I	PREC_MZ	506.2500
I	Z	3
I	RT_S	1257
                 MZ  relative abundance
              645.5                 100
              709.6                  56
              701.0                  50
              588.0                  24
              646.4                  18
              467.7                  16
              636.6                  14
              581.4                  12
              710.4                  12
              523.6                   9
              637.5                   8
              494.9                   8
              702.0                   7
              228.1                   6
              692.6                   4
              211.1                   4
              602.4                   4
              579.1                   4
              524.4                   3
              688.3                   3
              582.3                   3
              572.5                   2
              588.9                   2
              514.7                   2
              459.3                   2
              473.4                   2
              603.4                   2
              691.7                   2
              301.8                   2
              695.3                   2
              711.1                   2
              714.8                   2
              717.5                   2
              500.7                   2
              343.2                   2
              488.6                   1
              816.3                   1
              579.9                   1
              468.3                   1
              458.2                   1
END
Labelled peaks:
m/z 602.4: y5
m/z 494.9: y8(2+)
m/z 523.6: y9(2+)
m/z 588.0: y10(2+)
m/z 645.5: y11(2+)
m/z 709.6: y12(2+)
m/z 473.4: y12(3+)
m/z 228.1: b2
m/z 211.1: b2-NH3
m/z 636.6: y11-H2O(2+) or y11-NH3(2+)
m/z 603.4: y5 13C
Rank 1: VQDEGRDDGLREK (prob. 0.99)
Mods: none
Elemental formula: C60H101N21O25
Calculated mass: 1515.7277 Da
Error: +0.3 ppm
Share of listed intensity explained: 57%
Bond coverage: 6 of 12
Observed mass: 1515.728 Da

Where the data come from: The sample: organism: enrichment culture (Acetobacterium wieringae and Comamonas sp.); material: cells; medium: H2/bicarbonate minimal medium; treatment: no isoprene; time: 10 days. Proteins were subjected to digestion with trypsin. Fragment spectra were generated by HCD and measured on Orbitrap Fusion Lumos. Fragments were measured at unit resolution, so match them within 0.5 m/z.